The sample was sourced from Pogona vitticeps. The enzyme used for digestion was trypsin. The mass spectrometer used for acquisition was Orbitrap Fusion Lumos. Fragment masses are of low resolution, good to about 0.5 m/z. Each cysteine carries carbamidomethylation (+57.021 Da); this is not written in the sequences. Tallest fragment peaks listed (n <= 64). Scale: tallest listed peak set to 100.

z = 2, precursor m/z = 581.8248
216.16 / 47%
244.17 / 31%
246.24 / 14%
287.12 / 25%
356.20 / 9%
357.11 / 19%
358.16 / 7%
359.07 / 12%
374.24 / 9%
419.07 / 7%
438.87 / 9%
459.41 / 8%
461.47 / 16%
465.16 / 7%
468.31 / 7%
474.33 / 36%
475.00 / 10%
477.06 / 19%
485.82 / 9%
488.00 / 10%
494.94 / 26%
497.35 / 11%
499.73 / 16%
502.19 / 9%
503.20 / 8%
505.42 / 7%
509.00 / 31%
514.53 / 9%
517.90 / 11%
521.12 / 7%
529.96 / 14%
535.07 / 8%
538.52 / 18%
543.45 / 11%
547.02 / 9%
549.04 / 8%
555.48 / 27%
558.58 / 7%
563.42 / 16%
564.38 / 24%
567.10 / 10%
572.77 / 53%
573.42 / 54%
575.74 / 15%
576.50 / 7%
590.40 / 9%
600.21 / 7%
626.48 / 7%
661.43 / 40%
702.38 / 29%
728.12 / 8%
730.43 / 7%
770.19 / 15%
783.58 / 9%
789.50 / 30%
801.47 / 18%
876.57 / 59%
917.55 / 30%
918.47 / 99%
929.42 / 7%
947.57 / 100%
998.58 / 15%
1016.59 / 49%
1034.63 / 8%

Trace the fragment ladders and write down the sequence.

For precursor m/z 581.8248 and charge 2+: neutral mass 1161.635 Da.

The y ladder begins at 19.018 (water plus a proton) and is read from the C-terminus:
y2 246.24: +227.22 = a mass that would fit A + R, or K/Q + V, or L/I + N
y4 461.47: +215.23 = a mass that would fit K/Q + S, or N + T
y5 590.40: +128.93 = E
y6 661.43: +71.03 = A
y7 789.50: +128.07 = K/Q
y8 876.57: +87.07 = S
y9 947.57: +71.00 = A
From the end of the y ladder to the whole peptide (MH+): 215.07 = a mass that would fit K/Q + S, or N + T

Beginning at a proton (1.007), read the b ions from the N-terminus:
b2 216.16: +215.15 = a mass that would fit K/Q + S, or N + T
b3 287.12: +70.96 = A
b5 502.19: +215.07 = a mass that would fit K/Q + S, or N + T
b7 702.38: +200.19 = a mass that would fit A + E, or L/I + S, or T + V
b9 917.55: +215.17 = a mass that would fit K/Q + S, or N + T
b10 1016.59: +99.04 = V
End of the b ladder to MH+ - H2O: 128.04 = K/Q

Result: {215.15}AS(K/Q)AE{215.17}V(K/Q), incomplete where a mass is shown.

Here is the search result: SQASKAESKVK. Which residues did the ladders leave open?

The gap of 215.15 is SQ, calculated 215.091.
The gap of 215.17 is SK, calculated 215.127.
Total: 1161.635 Da calculated, 1161.635 Da from the precursor.

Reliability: high, 99%
Ions assigned: 246.24: y2 +VK; 461.47: y4 +SK; 590.40: y5 +E; 661.43: y6 +A; 789.50: y7 +K; 876.57: y8 +S; 438.87: y8 2+; 947.57: y9 +A; 474.33: y9 2+; 538.52: y10 2+ +Q; 216.16: b2 +SQ; 287.12: b3 +A; 502.19: b5 +SK; 702.38: b7 +AE; 917.55: b9 +SK; 459.41: b9 2+; 1016.59: b10 +V; 509.00: b10 2+; 356.20: b4-H2O; 357.11: b4-NH3; 998.58: b10-H2O; 374.24: b4 or y3; 572.77: parent-H2O 2+